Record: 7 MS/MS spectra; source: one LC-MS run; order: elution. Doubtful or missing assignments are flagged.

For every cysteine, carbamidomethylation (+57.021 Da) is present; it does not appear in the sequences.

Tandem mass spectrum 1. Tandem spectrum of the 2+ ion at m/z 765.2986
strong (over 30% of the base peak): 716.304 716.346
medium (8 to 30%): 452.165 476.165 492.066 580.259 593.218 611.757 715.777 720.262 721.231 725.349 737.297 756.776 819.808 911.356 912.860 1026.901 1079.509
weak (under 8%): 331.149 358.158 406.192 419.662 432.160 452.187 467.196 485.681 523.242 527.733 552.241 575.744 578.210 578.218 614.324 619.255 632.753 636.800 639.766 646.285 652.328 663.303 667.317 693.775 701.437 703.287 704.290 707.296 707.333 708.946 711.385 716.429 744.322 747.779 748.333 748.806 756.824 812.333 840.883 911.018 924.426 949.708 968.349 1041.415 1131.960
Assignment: NQSHSS[Phospho]PSVS[Phospho]PSR [0.25] or NQSHS[Phospho]SPSVS[Phospho]PSR [0.20] or NQSHSS[Phospho]PS[Phospho]VSPSR [0.15] or NQSHSS[Phospho]PSVSPS[Phospho]R [0.10] or another sequence or form [0.30]
The peaks do not settle the modification site.
Peak identities, taking the likeliest candidate: {"467.196": "b4", "614.324": "y6-H3PO4", "711.385": "y7-H3PO4", "716.304": "precursor-H3PO4++", "721.231": "b6", "756.776": "precursor-NH3++"}

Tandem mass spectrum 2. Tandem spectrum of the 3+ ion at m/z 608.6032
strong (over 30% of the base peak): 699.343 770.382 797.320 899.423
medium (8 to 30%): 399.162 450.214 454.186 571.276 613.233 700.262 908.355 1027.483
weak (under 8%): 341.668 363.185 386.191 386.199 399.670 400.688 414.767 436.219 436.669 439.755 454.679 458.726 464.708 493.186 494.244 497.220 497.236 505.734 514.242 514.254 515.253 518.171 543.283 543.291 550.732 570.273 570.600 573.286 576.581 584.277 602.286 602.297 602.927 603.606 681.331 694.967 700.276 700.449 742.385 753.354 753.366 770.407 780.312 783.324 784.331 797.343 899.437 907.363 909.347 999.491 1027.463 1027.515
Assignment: ADREVQAEQPSSSS[Phospho]PR [0.75] or ADREVQAEQPSSS[Phospho]SPR [0.10] or ADREVQAEQPSS[Phospho]SSPR [0.05]
The peaks do not settle the modification site.
Protein: RNA-binding motif protein, X-linked 2 (RBMX2, Q9Y388)
Organism: Homo sapiens
Peak identities, taking the likeliest candidate: {"399.162": "y7++", "450.214": "b8++", "454.186": "y8-H2O++", "454.679": "y8-NH3++", "505.734": "b9-NH3++", "514.242": "b9++", "515.253": "y5-H3PO4", "543.291": "a5", "571.276": "b5", "602.286": "y6-H3PO4", "602.927": "precursor-NH3+++", "613.233": "y5", "681.331": "b6-H2O", "699.343": "b6", "700.262": "y6", "742.385": "a7", "753.354": "b7-NH3", "770.382": "b7", "797.320": "y7", "899.423": "b8", "907.363": "y8-H2O", "908.355": "y8-NH3", "999.491": "a9", "1027.483": "b9"}

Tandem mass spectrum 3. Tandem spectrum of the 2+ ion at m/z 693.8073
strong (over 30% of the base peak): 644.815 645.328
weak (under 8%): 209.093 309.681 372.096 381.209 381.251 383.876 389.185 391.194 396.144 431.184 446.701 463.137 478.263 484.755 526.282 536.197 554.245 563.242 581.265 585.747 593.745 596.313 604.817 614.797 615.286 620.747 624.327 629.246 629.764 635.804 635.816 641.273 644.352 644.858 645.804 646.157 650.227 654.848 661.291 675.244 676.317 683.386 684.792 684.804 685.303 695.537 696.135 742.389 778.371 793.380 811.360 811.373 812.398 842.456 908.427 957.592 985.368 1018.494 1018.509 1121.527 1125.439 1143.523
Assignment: DQHSISY[Phospho]TLSR [0.35] or DQHSIS[Phospho]YTLSR [0.30] or DQHSISYTLS[Phospho]R [0.10] or DQHSISYT[Phospho]LSR [0.10] or another sequence or form [0.15]
The peaks do not settle the modification site.
Peak identities, taking the likeliest candidate: {"563.242": "b9++", "581.265": "b5", "644.815": "precursor-H3PO4++", "684.804": "precursor-H2O++", "685.303": "precursor-NH3++", "1125.439": "b9", "1143.523": "y9"}

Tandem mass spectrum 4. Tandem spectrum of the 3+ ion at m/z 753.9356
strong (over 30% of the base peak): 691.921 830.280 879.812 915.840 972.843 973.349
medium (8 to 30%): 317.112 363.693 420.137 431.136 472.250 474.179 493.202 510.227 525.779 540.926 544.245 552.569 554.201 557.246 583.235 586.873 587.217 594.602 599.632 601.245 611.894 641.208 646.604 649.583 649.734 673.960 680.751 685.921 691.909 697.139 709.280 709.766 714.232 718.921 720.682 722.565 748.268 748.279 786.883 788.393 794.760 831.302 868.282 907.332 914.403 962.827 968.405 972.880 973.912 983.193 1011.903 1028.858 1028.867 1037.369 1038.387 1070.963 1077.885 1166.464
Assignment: DAEDAVYGRDGY[Phospho]DY[Phospho]DGYR [0.60] or DAEDAVY[Phospho]GRDGYDY[Phospho]DGYR [0.25] or another sequence or form [0.15]
The peaks do not settle the modification site.
Peak identities, taking the likeliest candidate: {"431.136": "b4", "493.202": "y4-NH3", "510.227": "y4", "583.235": "b6-H2O", "601.245": "b6", "691.909": "y16+++", "748.268": "precursor-NH3+++", "830.280": "y12++", "868.282": "y6", "879.812": "y13++", "972.843": "y15++", "973.349": "y15++ isotope", "1028.858": "y16-NH3++", "1037.369": "y16++"}

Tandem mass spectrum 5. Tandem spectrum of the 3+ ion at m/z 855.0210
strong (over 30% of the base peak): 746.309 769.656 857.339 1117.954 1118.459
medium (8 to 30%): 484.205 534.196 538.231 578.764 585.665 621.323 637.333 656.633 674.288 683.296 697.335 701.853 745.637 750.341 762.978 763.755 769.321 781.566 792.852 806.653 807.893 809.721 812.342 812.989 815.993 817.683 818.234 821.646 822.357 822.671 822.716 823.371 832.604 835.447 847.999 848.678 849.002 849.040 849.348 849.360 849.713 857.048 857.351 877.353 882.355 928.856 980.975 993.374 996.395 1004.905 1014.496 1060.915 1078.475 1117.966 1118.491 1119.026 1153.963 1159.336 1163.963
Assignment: GAEAPEQEAPEEALGHSSCSS[Phospho]PSR [0.35] or GAEAPEQEAPEEALGHSSCS[Phospho]SPSR [0.10] or GAEAPEQEAPEEALGHSS[Phospho]CSSPSR [0.05] or GAEAPEQEAPEEALGHSSCSSPS[Phospho]R [0.05] or another sequence or form [0.45]
The peaks do not settle the modification site.
Peak identities, taking the likeliest candidate: {"578.764": "y11-H3PO4++", "683.296": "b7", "769.321": "y21+++", "812.342": "b8", "822.357": "precursor-H3PO4+++", "849.002": "precursor-H2O+++", "849.348": "precursor-NH3+++", "996.395": "y18-NH3++", "1004.905": "y18++", "1060.915": "y19-NH3++", "1117.954": "y20++", "1118.459": "y20++ isotope"}

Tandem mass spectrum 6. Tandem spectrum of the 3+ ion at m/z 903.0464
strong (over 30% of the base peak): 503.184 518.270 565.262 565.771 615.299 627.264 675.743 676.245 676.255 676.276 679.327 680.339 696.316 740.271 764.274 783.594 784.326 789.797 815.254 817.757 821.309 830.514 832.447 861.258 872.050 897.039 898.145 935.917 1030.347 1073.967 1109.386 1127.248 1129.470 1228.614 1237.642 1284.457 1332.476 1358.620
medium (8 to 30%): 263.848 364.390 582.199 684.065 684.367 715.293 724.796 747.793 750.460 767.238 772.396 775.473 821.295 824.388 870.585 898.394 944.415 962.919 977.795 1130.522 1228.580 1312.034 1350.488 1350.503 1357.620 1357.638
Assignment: HTHLDDPIAEVEPTDSEPY[Phospho]SCSK [0.60] or another sequence or form [0.40]
Peak identities: {"565.262": "b10++", "627.264": "internal-PTDSEP", "675.743": "y11++", "676.245": "y11++ isotope", "679.327": "b12++", "740.271": "y12++", "789.797": "y13++", "821.295": "y6", "897.039": "precursor-H2O+++", "1228.580": "b11", "1332.476": "y11-H2O", "1350.488": "y11", "1357.638": "b12"}

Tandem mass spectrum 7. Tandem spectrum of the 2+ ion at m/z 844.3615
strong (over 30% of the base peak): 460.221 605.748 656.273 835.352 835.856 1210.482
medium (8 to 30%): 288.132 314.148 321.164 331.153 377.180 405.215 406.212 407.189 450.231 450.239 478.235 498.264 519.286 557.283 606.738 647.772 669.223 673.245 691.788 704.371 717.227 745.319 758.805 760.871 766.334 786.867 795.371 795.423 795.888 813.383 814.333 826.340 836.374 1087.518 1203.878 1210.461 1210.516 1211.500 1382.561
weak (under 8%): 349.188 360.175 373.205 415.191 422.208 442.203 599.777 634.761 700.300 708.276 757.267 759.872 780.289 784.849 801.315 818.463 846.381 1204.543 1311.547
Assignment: ASFATPY[Phospho]GYAMETAK [0.80] or ASFATPYGY[Phospho]AMETAK [0.10]
The peaks do not settle the modification site.
Protein: Probable bifunctional dTTP/UTP pyrophosphatase/methyltransferase protein (ASMTL, O95671)
Organism: Homo sapiens
Peak identities, taking the likeliest candidate: {"288.132": "b3-H2O", "349.188": "a4", "377.180": "b4", "407.189": "y7++", "450.231": "a5", "460.221": "b5-H2O", "478.235": "b5", "605.748": "y10++", "656.273": "y11++", "691.788": "y12++", "795.371": "precursor-H3PO4++", "813.383": "y7", "835.352": "precursor-H2O++", "835.856": "precursor-NH3++", "1210.482": "y10", "1311.547": "y11", "1382.561": "y12"}

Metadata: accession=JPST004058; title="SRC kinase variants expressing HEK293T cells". The specimen is from Homo sapiens. Recorded for this sample: strain: HEK293T; material: cell lysate; extract: TiO2 phosphopeptide enrichment. For digestion, trypsin was used.